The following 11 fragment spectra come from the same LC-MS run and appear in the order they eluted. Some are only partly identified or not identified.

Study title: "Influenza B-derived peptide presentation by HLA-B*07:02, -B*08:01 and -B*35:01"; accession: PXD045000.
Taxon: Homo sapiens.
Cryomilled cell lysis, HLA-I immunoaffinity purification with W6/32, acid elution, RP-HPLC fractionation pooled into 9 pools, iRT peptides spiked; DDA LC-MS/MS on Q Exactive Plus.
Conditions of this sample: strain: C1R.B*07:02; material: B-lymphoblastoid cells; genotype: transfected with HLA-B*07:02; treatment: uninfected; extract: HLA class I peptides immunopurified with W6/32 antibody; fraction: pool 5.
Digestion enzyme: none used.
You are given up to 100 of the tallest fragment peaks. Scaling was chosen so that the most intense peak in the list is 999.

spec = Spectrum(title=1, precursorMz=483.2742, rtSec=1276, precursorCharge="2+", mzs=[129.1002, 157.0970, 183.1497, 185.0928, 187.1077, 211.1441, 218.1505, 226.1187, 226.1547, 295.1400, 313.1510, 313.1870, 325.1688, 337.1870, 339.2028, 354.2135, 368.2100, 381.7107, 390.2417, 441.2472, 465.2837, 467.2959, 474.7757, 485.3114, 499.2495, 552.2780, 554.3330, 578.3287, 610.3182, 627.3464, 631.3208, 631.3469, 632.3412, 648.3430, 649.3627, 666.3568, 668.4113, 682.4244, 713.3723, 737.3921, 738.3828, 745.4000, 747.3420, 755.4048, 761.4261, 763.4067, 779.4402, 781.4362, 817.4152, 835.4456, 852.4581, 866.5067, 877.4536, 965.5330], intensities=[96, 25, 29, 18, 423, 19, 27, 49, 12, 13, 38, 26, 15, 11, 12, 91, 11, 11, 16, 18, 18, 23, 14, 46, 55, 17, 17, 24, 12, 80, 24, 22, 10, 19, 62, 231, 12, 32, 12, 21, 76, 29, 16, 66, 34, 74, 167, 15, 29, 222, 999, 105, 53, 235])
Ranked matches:
1. IPQKPSQPA	99%
Fragment ions: 187.1077 -> y2+ | 499.2495 -> y5+ | 627.3464 -> y6+ | 755.4048 -> y7+ | 852.4581 -> y8+ | 211.1441 -> b2+ | 339.2028 -> b3+ | 467.2959 -> b4+ | 779.4402 -> b7+ | 610.3182 -> y6-NH3+ | 737.3921 -> y7-H2O+ | 738.3828 -> y7-NH3+ | 761.4261 -> b7-H2O+ | 381.7107 -> b7-NH3++ | 183.1497 -> a2+ | 157.0970 -> int PS-CO | 185.0928 -> int PS | 226.1187 -> int PQ | 226.1547 -> int KP | 295.1400 -> int PSQ-H2O | 313.1510 -> int PSQ | 313.1870 -> int KPS | 354.2135 -> int PQK | 441.2472 -> int QKPS | 666.3568 -> int PQKPSQ

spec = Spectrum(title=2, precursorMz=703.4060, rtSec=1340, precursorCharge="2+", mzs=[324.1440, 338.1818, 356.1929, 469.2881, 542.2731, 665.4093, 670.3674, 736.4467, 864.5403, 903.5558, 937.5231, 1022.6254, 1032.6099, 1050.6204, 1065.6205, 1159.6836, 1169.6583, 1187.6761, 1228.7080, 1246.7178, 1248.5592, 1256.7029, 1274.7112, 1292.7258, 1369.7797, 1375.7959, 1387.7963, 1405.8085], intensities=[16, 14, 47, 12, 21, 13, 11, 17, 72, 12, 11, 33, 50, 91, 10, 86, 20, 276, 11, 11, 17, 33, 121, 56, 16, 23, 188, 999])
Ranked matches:
1. SPRKPVAKWHSL	99%
Fragment ions: 356.1929 -> y3+ | 542.2731 -> y4+ | 670.3674 -> y5+ | 937.5231 -> y8+ | 1065.6205 -> y9+ | 469.2881 -> b4+ | 665.4093 -> b6+ | 736.4467 -> b7+ | 864.5403 -> b8+ | 1050.6204 -> b9+ | 1187.6761 -> b10+ | 1274.7112 -> b11+ | 338.1818 -> y3-H2O+ | 1032.6099 -> b9-H2O+ | 1169.6583 -> b10-H2O+ | 1256.7029 -> b11-H2O+ | 1022.6254 -> a9+ | 1159.6836 -> a10+ | 1246.7178 -> a11+ | 1405.8085 -> parent+

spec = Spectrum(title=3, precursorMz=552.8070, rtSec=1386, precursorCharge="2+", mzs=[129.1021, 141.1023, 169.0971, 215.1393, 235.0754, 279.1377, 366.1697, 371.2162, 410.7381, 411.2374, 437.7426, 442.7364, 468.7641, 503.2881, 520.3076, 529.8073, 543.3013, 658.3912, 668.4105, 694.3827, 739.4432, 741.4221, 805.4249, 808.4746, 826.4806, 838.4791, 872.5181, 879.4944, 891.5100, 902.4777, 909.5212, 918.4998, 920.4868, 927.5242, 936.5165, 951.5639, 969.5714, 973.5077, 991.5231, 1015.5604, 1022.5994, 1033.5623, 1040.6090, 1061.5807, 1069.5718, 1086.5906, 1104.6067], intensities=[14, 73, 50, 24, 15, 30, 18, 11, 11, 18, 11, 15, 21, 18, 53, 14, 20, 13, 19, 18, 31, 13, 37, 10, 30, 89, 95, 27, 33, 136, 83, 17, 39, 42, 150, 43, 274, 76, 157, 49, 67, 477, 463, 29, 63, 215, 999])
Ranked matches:
1. APGGKKSLSM[+15.9949]L	99%
Fragment ions: 279.1377 -> y2+ | 366.1697 -> y3+ | 694.3827 -> y6+ | 879.4944 -> y8+ | 936.5165 -> y9+ | 468.7641 -> y9++ | 1033.5623 -> y10+ | 169.0971 -> b2+ | 411.2374 -> b5+ | 739.4432 -> b8+ | 826.4806 -> b9+ | 973.5077 -> b10+ | 215.1393 -> y2-CH4SO+ | 872.5181 -> y9-CH4SO+ | 918.4998 -> y9-H2O+ | 969.5714 -> y10-CH4SO+ | 1015.5604 -> y10-H2O+ | 808.4746 -> b9-H2O+ | 909.5212 -> b10-CH4SO+ | 141.1023 -> a2+ | 1104.6067 -> parent+

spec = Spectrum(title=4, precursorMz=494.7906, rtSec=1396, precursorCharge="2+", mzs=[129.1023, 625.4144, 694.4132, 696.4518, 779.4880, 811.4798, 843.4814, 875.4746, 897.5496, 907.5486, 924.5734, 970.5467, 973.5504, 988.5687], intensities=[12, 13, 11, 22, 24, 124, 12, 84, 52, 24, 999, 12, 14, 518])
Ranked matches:
1. GAM[+15.9949]AVRRVL	60%
Fragment ions: 625.4144 -> y5-NH3+ | 696.4518 -> y6-NH3+ | 843.4814 -> y7-NH3+ | 694.4132 -> b7-CH4SO+ | 988.5687 -> parent+

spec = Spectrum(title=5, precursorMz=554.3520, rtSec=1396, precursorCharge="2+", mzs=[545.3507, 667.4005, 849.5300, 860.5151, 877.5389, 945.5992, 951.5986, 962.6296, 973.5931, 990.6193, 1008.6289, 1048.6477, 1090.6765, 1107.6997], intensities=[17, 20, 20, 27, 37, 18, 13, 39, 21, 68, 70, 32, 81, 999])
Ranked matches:
1. RPRKEPLIV	90%
Fragment ions: 951.5986 -> y8+ | 667.4005 -> b5+ | 877.5389 -> b7+ | 990.6193 -> b8+ | 860.5151 -> b7-NH3+ | 973.5931 -> b8-NH3+ | 962.6296 -> a8+ | 545.3507 -> parent-H2O++ | 1107.6997 -> parent+

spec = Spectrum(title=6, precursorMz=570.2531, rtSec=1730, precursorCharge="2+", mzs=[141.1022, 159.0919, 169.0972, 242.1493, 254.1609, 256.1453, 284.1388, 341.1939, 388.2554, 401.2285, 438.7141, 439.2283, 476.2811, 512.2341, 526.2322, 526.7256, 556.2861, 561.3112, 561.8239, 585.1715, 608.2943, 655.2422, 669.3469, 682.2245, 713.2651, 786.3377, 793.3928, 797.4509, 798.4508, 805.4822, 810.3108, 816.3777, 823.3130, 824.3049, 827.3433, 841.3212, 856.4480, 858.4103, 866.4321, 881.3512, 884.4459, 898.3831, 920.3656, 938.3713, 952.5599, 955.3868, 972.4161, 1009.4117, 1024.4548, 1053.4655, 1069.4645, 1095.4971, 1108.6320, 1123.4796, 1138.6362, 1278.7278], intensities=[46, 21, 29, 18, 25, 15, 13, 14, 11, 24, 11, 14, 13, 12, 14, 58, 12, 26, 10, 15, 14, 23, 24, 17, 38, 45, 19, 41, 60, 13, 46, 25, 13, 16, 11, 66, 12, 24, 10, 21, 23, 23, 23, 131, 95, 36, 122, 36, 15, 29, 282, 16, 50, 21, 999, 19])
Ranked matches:
1. RPFPGNM[+15.9949]SSM	90%
Fragment ions: 254.1609 -> b2+ | 401.2285 -> b3+ | 669.3469 -> b6+ | 816.3777 -> b7+

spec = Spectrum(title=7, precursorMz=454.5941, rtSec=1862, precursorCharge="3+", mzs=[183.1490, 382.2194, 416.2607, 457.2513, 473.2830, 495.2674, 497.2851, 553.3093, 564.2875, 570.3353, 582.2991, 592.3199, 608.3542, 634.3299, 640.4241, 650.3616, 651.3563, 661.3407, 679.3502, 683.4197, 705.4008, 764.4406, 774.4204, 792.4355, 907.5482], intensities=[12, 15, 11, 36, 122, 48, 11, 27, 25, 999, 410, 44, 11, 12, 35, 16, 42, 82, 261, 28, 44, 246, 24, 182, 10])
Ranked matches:
1. SPRSPGPLPGARGL	90%
Fragment ions: 416.2607 -> y4+ | 473.2830 -> y5+ | 570.3353 -> y6+ | 683.4197 -> y7+ | 582.2991 -> b6+ | 679.3502 -> b7+ | 792.4355 -> b8+ | 553.3093 -> y6-NH3+ | 564.2875 -> b6-H2O+ | 661.3407 -> b7-H2O+ | 774.4204 -> b8-H2O+ | 651.3563 -> a7+ | 764.4406 -> a8+ | 382.2194 -> int PGAR | 495.2674 -> int PRSPG | 592.3199 -> int PRSPGP

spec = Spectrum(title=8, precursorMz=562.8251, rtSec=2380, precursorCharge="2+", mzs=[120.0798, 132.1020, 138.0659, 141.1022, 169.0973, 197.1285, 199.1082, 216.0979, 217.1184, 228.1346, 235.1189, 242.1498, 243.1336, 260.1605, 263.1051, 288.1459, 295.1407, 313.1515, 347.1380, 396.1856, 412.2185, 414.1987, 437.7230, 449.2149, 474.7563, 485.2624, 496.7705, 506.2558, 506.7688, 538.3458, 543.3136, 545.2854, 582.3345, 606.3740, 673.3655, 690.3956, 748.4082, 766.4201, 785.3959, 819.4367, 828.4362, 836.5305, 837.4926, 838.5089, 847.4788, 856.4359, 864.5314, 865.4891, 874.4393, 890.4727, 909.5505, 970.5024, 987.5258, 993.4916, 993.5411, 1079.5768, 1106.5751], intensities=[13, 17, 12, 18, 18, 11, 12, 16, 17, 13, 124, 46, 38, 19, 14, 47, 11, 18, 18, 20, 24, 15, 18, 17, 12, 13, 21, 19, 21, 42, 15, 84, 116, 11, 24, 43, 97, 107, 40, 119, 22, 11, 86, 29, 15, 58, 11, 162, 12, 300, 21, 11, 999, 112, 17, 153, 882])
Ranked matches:
1. APRASVPSVQI	90%
Fragment ions: 132.1020 -> y1+ | 260.1605 -> y2+ | 543.3136 -> y5+ | 169.0973 -> b2+ | 582.3345 -> b6+ | 766.4201 -> b8+ | 865.4891 -> b9+ | 993.5411 -> b10+ | 242.1498 -> y2-H2O+ | 243.1336 -> y2-NH3+ | 748.4082 -> b8-H2O+ | 847.4788 -> b9-H2O+ | 141.1022 -> a2+ | 837.4926 -> a9+

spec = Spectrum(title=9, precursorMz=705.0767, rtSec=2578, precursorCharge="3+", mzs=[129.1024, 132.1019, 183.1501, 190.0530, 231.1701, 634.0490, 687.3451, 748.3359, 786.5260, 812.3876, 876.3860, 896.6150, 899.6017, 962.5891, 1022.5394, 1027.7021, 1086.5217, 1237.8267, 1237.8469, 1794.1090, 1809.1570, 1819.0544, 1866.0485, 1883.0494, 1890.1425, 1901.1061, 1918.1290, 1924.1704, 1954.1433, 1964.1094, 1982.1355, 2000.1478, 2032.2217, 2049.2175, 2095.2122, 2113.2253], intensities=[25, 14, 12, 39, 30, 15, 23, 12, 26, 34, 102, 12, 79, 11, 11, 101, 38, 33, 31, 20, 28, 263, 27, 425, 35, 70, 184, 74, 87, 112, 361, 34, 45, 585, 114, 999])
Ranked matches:
1. [+42.0106]-M[+15.9949]DTSRVQPIKLARVTKVL	99%
Fragment ions: 132.1019 -> y1+ | 231.1701 -> y2+ | 786.5260 -> y7+ | 899.6017 -> y8+ | 1027.7021 -> y9+ | 1237.8267 -> y11+ | 1809.1570 -> y16+ | 1924.1704 -> y17+ | 962.5891 -> y17++ | 190.0530 -> b1+ | 748.3359 -> b6+ | 876.3860 -> b7+ | 1086.5217 -> b9+ | 1883.0494 -> b16+ | 1982.1355 -> b17+ | 812.3876 -> b7-CH4SO+ | 1819.0544 -> b16-CH4SO+ | 1866.0485 -> b16-NH3+ | 1918.1290 -> b17-CH4SO+ | 1964.1094 -> b17-H2O+ | 2113.2253 -> parent+

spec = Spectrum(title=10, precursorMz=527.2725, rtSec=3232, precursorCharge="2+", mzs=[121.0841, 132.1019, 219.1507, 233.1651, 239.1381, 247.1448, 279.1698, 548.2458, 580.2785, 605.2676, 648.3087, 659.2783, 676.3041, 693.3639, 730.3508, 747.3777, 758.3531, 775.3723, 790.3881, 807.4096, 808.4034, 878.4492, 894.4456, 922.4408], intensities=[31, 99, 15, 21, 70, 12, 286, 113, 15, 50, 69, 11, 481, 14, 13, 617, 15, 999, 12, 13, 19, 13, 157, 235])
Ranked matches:
1. RFEDGAVFL	99%
Fragment ions: 132.1019 -> y1+ | 279.1698 -> y2+ | 548.2458 -> b4+ | 605.2676 -> b5+ | 676.3041 -> b6+ | 775.3723 -> b7+ | 922.4408 -> b8+ | 659.2783 -> b6-NH3+ | 758.3531 -> b7-NH3+ | 648.3087 -> a6+ | 747.3777 -> a7+ | 894.4456 -> a8+ | 219.1507 -> int VF-CO | 247.1448 -> int VF

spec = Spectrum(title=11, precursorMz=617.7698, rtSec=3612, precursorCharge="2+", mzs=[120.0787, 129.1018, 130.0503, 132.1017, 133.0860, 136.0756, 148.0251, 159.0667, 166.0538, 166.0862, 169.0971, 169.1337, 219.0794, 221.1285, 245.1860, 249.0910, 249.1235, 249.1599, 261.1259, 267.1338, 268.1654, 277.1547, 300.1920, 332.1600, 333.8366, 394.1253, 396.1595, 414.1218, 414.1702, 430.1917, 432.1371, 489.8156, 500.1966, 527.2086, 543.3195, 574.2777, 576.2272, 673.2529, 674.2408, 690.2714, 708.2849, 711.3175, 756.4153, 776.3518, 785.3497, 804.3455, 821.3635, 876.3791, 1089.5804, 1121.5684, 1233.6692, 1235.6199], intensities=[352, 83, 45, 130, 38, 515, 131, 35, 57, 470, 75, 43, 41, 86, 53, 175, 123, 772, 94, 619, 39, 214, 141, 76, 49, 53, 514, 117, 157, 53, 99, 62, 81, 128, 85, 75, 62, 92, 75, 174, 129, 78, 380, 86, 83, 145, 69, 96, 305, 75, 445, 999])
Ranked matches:
1. LYDDNSIM[+15.9949]TF	99%
Fragment ions: 166.0862 -> y1+ | 267.1338 -> y2+ | 414.1702 -> y3+ | 277.1547 -> b2+ | 708.2849 -> b6+ | 821.3635 -> b7+ | 249.1235 -> y2-H2O+ | 396.1595 -> y3-H2O+ | 690.2714 -> b6-H2O+ | 804.3455 -> b7-NH3+ | 249.1599 -> a2+ | 249.0910 -> int M[+15.9949]T | 261.1259 -> int IM[+15.9949] | 394.1253 -> int YDD | 430.1917 -> int DNSI | 432.1371 -> int DDNS | 120.0787 -> F immonium | 136.0756 -> Y immonium